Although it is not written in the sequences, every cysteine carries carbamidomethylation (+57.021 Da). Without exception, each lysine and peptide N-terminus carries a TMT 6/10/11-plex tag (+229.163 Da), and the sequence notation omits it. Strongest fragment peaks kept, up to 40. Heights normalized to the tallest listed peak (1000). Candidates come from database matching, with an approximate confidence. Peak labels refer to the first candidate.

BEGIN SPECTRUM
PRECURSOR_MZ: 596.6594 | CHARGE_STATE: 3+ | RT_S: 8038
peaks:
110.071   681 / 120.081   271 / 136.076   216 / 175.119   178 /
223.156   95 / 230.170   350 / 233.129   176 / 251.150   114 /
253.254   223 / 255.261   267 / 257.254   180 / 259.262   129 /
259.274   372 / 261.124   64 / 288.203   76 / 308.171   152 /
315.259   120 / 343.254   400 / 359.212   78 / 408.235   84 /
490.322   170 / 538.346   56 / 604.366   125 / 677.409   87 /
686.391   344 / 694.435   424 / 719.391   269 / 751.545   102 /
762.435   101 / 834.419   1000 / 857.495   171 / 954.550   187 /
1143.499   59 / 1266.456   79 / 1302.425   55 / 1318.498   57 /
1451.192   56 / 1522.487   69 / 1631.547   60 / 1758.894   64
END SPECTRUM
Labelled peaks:
b5 834.419
H immonium 110.071
y6 694.435
b1 343.254
intact tag 230.170
F immonium 120.081
b4 719.391
Y immonium 136.076
y8 954.550
y1 175.119
PY-CO internal 233.129
y7 857.495
b2 490.322
GIH internal 308.171
b3 604.366
a1 315.259
IH internal 251.150
IH-CO internal 223.156
y6-NH3 677.409
y3-NH3 408.235
y2 288.203
PY internal 261.124
y4 538.346
Sequence: LFNDDPYVGIHLR
ID confidence: 99%
Modified residues: only the fixed ones
Molecular formula: C80[13C]4H127N20[15N]O22
Precursor error: -0.3 ppm
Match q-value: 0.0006

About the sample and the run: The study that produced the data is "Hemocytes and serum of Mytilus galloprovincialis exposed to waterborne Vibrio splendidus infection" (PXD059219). The sample was prepared from Mytilus galloprovincialis. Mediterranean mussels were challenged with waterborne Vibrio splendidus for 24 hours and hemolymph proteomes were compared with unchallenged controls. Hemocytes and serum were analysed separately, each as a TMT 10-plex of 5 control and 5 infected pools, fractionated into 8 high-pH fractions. Hemolymph pools centrifuged into hemocytes and serum; urea/thiourea/CHAPS lysis, acetone precipitation, TCEP/IAA, trypsin digestion; TMT-10plex labelling (5 control, 5 infected), high-pH reversed-phase fractionation into 8 fractions; nanoLC-MS/MS on LTQ-Orbitrap Elite. Sample details: run type: fraction series; material: hemocytes; tmt mix: 5 control and 5 Vibrio splendidus infected pools; fraction: high pH fraction 5. Digest: trypsin. MS/MS acquired on LTQ Orbitrap Elite.